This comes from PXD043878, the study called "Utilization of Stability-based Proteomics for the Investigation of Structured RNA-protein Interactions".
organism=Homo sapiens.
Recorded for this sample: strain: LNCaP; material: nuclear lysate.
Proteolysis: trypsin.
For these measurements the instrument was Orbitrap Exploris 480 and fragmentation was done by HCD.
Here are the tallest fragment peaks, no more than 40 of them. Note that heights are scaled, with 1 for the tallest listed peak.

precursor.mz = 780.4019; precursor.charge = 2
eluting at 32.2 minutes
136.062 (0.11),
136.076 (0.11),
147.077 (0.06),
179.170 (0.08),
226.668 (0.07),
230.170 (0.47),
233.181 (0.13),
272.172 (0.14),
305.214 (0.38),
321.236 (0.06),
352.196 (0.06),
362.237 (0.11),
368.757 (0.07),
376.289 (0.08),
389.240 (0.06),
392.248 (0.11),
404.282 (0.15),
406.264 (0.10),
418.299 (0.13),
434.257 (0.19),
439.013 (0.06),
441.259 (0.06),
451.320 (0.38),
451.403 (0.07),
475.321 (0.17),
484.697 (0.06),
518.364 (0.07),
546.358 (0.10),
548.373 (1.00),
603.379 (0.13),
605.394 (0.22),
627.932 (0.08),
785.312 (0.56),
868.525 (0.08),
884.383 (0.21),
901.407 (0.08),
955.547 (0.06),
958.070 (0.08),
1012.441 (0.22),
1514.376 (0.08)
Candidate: [+304.2071]-EC[+45.9877]SDVQPK[+304.2071] 0.95
Mods: a TMTpro tag on the N-terminus, methylthio (MMTS) blocking on C2 and a TMTpro tag on K8; Chemical formula: C53[13C]14H112N12[15N]4O21S2; Bond coverage: 5 of 7; Protein: NADH dehydrogenase [ubiquinone] 1 alpha subcomplex subunit 2 (NDUFA2, O43678); Residues whose order the peaks leave open: C2-D4
Explained peaks: 548.37 y2+, 785.31 b4+, 305.21 intact tag, 451.32 y1+, 1012.44 b6+, 884.38 b5+, 434.26 b1+, 406.26 a1+